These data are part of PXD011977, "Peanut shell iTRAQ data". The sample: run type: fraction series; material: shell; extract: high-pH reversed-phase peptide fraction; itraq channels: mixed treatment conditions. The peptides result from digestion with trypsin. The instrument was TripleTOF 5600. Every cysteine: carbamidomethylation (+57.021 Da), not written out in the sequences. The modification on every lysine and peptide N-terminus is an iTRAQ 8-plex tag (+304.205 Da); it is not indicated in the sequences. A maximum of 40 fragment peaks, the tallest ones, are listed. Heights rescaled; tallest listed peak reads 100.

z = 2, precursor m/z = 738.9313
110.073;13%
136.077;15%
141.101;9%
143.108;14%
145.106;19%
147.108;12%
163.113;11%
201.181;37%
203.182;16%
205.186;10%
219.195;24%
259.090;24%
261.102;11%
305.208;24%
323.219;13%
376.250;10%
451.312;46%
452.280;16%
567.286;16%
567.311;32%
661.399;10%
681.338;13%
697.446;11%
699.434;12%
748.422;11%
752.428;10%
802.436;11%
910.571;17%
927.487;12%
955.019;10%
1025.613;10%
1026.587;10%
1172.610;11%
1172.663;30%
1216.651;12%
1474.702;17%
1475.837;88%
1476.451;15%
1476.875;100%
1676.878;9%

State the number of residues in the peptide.
Its length is 7 residues.

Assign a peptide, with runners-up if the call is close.
FN[Deamidated]NVFVK
P(correct): 99%

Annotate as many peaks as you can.
y1 at 451.312 | b1 at 452.280 | b2 at 567.311 | b3 at 681.338 | y3 at 697.446 | y5 at 910.571 | b5 at 927.487 | y6 at 1025.613

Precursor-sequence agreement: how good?
Referenced to the computed m/z of 738.9372, the error is -7.9 ppm.

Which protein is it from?
Polyadenylate-binding protein (Ahy_B10g103251, A0A444X3D0), residues 209 to 215.

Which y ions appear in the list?
y1, y3, y5 and y6.